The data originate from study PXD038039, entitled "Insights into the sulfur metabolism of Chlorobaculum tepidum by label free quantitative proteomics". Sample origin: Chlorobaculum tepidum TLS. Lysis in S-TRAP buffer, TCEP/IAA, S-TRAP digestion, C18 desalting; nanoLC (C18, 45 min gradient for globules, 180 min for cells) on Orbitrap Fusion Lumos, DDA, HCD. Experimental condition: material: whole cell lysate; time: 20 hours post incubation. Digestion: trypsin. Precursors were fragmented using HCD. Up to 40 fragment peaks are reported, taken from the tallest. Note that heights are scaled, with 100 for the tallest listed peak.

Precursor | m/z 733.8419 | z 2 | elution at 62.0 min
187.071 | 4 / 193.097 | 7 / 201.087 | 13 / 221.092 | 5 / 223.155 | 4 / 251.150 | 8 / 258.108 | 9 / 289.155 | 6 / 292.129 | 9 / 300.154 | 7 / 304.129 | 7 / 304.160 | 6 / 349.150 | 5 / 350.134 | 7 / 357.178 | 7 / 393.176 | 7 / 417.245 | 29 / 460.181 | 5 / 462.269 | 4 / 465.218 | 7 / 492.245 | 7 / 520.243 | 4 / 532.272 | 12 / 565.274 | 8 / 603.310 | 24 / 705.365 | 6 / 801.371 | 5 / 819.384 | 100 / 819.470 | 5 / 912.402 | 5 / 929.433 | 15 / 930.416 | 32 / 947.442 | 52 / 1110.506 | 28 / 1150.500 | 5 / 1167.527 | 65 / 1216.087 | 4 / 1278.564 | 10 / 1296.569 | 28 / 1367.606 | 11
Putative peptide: VAEGYQSEADLER (confidence 0.99)
Modified residues: none; Chemical formula: C61H95N17O25; Calculated mass: 1465.6685 Da; Bond coverage: 10 of 12; Species: Chlorobaculum tepidum; Measured neutral mass: 1465.669 Da; Order not fixed by the main ion series: S7-E8, E12-R13
Peaks accounted for:
304.160,y2
417.245,y3
532.272,y4
603.310,y5
819.384,y7
947.442,y8
1110.506,y9
1167.527,y10
1296.569,y11
1367.606,y12
300.154,b3
357.178,b4
520.243,b5
801.371,y7-H2O
929.433,y8-H2O
930.416,y8-NH3
465.218,y8-H2O(2+)
1150.500,y10-NH3
1278.564,y11-H2O
492.245,a5
187.071,int(EG)
193.097,int(GY-CO)
201.087,int(AE)
221.092,int(GY)
258.108,int(AEG)
292.129,int(YQ)
349.150,int(GYQ)
350.134,int(EGY)